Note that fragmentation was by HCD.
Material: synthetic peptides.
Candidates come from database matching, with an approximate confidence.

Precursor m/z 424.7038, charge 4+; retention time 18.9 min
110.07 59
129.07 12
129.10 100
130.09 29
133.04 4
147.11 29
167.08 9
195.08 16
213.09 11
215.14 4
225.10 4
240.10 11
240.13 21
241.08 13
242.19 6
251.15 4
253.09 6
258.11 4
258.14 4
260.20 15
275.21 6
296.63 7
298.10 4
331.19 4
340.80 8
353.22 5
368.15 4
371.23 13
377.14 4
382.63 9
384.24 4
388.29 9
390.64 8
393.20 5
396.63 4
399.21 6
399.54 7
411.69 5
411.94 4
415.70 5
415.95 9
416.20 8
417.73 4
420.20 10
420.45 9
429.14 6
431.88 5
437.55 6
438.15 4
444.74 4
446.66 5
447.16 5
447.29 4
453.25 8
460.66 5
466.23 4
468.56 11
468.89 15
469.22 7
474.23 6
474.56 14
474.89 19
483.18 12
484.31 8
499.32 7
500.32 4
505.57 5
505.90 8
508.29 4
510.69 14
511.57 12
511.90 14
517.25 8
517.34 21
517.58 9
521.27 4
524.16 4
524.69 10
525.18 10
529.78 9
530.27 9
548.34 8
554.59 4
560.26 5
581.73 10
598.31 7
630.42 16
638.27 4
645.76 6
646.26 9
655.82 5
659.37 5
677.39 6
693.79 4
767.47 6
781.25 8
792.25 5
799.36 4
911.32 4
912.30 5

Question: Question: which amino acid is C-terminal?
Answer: Lysine [K].

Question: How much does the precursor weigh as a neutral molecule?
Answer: The calculation (m/z − 1.00728) × 4 returns 1694.786 Da.

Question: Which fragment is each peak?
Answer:
147.11	y1
260.20	y2
388.29	y3
517.34	y4
630.42	y5
767.47	y6
384.24	y6^2+
529.78	y8^2+
598.31	y9^2+
399.21	y9^3+
655.82	y10^2+
437.55	y10^3+
258.11	b2
129.10	y1-H2O
130.09	y1-NH3
242.19	y2-H2O
499.32	y4-H2O
500.32	y4-NH3
521.27	y8-NH3^2+
240.10	b2-H2O
241.08	b2-NH3
368.15	b3-H2O
483.18	b4-H2O
781.25	b6-NH3
390.64	b6-H2O^2+
911.32	b7-H2O
912.30	b7-NH3
524.69	b8-H2O^2+
525.18	b8-NH3^2+
581.73	b9-NH3^2+
645.76	b10-H2O^2+
646.26	b10-NH3^2+
420.20	precursor-H2O^4+
420.45	precursor-NH3^4+
353.22	LEK-H2O internal
371.23	LEK internal
429.14	HC[Carbamidomethyl]M internal
484.31	LEKI internal
508.29	HLEK internal
110.07	immonium H
133.04	immonium C(cam)
399.54	y9^3+ 13C

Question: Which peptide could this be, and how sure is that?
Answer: QEQDHC[Carbamidomethyl]MHLEKIK, probability 99%

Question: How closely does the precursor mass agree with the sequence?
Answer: The error is -0.5 ppm, given a calculated m/z of 424.7040.